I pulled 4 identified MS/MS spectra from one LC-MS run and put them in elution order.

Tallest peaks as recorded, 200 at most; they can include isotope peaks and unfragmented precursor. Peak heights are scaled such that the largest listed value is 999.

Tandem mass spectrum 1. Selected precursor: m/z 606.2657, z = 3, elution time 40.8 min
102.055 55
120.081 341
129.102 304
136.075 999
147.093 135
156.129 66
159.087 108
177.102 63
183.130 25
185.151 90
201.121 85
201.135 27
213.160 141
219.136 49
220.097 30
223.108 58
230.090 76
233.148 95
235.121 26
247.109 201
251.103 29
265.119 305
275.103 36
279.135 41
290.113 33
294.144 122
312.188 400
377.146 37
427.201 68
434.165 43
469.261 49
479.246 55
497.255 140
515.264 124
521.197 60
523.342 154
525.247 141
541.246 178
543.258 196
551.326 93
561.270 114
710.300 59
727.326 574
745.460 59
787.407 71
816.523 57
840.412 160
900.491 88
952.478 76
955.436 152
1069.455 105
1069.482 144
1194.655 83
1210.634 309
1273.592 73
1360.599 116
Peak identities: 102.055 a1, 120.081 Imm-F, 136.075 Imm-Y, 223.108 int YS-CO, 251.103 int YS, 265.119 a2, 275.103 b2-H2O, 377.146 int FND, 427.201 y3, 434.165 int GFND, 541.246 y4, 710.300 y5-NH3, 727.326 y5, 840.412 y6, 955.436 y7, 1069.482 y8, 1360.599 y11
Peptide: EYYSGFNDIWNDHR selected as M+1
Confidence: 99%
Runners-up: -

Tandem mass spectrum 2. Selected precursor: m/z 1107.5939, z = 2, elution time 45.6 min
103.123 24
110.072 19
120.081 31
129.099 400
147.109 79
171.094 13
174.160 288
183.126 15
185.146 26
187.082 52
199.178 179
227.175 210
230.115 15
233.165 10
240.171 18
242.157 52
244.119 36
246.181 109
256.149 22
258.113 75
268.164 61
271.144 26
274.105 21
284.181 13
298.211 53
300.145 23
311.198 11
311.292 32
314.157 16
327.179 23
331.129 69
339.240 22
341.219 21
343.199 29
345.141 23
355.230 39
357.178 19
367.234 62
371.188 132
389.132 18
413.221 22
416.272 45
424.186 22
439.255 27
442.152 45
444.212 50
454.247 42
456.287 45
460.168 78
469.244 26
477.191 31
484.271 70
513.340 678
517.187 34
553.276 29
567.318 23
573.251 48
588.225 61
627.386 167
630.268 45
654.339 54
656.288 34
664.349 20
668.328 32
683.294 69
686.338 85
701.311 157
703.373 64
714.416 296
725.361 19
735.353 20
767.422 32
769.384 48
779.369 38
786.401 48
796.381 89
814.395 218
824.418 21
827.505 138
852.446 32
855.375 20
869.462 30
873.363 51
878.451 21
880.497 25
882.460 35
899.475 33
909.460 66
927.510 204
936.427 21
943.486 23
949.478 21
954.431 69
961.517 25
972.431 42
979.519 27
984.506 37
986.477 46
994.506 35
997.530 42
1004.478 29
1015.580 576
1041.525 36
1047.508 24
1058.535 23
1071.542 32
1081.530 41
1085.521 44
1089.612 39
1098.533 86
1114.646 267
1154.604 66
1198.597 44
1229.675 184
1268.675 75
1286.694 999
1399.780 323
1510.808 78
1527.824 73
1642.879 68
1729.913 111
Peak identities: 199.178 a2, 227.175 b2, 246.181 y2, 268.164 int PGI, 274.105 int GES, 298.211 b3, 345.141 int AGES, 355.230 b4, 357.178 int DQL, 367.234 int PGIV, 389.132 int GESD, 444.212 int SDQL, 460.168 int ESDQ, 484.271 b5, 513.340 y5, 627.386 y6, 668.328 b7-H2O, 686.338 b7, 714.416 y7, 786.401 a8, 796.381 b8-H2O, 814.395 b8, 827.505 y8, 909.460 b9-H2O, 949.478 y19-H2O++, 984.506 b10, 1015.580 y10, 1041.525 y21-H2O++, 1081.530 b11-H2O, 1114.646 y11, 1198.597 b12, 1229.675 y12, 1268.675 y13-H2O, 1286.694 y13, 1399.780 y14, 1510.808 y15-NH3, 1527.824 y15, 1642.879 y16, 1729.913 y17
Peptide: ILAGESDQLGDVSTLSNPGIVK selected as M+1
Confidence: 99%
Runners-up: -

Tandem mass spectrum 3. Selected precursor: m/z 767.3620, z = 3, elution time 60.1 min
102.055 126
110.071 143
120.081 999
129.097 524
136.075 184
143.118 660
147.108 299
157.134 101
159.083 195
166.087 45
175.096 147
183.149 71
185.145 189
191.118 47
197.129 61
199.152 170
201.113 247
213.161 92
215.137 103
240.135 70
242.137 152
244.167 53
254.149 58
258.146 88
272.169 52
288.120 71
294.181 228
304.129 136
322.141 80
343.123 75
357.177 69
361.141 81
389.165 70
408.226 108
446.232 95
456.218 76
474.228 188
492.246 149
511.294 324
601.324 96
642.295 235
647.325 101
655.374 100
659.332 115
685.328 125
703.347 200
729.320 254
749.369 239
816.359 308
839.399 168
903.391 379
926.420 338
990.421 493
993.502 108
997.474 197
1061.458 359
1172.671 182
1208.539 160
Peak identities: 102.055 Imm-E, 120.081 Imm-F, 143.118 a2, 213.161 int IV, 240.135 b3-H2O, 258.146 b3, 288.120 int SAE, 294.181 y2, 304.129 int SSF-H2O, 322.141 int SSF, 389.165 int TSAE, 408.226 y3, 492.246 b5, 642.295 y5, 729.320 y6, 816.359 y7, 903.391 y8, 926.420 y9-CH4SO, 990.421 y9, 1061.458 y10, 1208.539 y11
Peptide: GISSFIVTSAEFASSSSSM(+15.99)NFK
Confidence: 99%
Runners-up: -

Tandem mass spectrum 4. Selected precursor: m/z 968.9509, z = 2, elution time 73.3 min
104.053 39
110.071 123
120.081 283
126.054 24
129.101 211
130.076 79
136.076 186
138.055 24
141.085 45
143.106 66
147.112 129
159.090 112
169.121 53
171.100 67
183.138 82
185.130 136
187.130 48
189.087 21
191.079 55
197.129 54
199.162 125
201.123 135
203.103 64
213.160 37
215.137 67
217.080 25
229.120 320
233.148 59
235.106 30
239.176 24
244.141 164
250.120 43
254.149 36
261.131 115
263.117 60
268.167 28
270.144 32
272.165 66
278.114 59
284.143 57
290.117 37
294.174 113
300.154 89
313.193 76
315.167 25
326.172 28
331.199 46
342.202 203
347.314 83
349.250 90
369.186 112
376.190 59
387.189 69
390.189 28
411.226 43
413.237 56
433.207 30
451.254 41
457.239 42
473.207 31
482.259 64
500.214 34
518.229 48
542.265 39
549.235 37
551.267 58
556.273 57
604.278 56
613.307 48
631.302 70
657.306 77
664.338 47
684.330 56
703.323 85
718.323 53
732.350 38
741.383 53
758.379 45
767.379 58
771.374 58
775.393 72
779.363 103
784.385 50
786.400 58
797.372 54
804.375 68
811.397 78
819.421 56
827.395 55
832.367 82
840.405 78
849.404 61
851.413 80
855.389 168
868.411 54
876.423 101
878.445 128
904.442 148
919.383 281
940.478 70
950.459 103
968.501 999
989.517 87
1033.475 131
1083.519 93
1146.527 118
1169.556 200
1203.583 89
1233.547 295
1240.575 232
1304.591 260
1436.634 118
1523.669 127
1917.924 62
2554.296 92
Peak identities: 104.053 Imm-M, 120.081 Imm-F, 129.101 y1-H2O, 147.112 y1, 201.123 a2, 229.120 b2, 290.117 int ASM, 300.154 int DLA, 315.167 int SNI, 342.202 b3, 387.189 int DLAS, 413.237 b4, 482.259 b5-H2O, 556.273 y4, 613.307 b6-H2O, 631.302 b6, 684.330 b7-H2O, 703.323 y5, 718.323 y12++, 771.374 b8-H2O, 832.367 y6, 855.389 y7-CH4SO, 919.383 y7, 1146.527 y9, 1169.556 y10-CH4SO, 1233.547 y10, 1304.591 y11
Peptide: LDLASMASNISEM(+15.99)DFFK selected as M+2
Confidence: 99%
Runners-up: -

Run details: Cleavage enzyme: trypsin.